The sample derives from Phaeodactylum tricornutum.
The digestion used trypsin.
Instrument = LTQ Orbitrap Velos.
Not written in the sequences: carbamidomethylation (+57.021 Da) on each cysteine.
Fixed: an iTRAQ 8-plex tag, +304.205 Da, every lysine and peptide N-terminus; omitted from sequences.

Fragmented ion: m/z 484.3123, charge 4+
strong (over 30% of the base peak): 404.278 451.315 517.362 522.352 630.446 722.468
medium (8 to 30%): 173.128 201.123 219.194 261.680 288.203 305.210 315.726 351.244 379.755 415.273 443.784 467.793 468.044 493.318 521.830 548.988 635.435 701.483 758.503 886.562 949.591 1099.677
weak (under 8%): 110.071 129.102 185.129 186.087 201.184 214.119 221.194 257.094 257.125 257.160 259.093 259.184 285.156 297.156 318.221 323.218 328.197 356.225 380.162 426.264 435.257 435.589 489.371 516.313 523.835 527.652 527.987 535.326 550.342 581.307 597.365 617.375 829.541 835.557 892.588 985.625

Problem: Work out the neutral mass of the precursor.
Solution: A neutral mass of 1933.220 Da follows from (m/z − 1.00728) × 4.

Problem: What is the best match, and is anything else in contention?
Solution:
1) VLIAGAGVGGLSLAK: very high, 99%

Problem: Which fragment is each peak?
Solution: 173.128 is internal LS-CO; 185.129 is internal IA; 186.087 is internal GAG; 201.123 is internal LS; 214.119 is internal GVG; 257.125 is internal AGAG; 261.680 is y(2)++; 285.156 is internal GAGV; 305.210 is tag ion; 318.221 is y(3)++; 404.278 is b(1)+; 451.315 is y(1)+; 489.371 is a(2)+; 517.362 is b(2)+; 522.352 is y(2)+; 617.375 is y(11)++; 630.446 is b(3)+; 635.435 is y(3)+; 701.483 is b(4)+; 722.468 is y(4)+; 758.503 is b(5)+; 829.541 is b(6)+; 835.557 is y(5)+; 886.562 is b(7)+; 949.591 is y(7)+; 985.625 is b(8)+; 1099.677 is b(10)+

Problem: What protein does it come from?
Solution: Zeaxanthin epoxidase (ZEP3, B7FUR7), residues 70 to 84.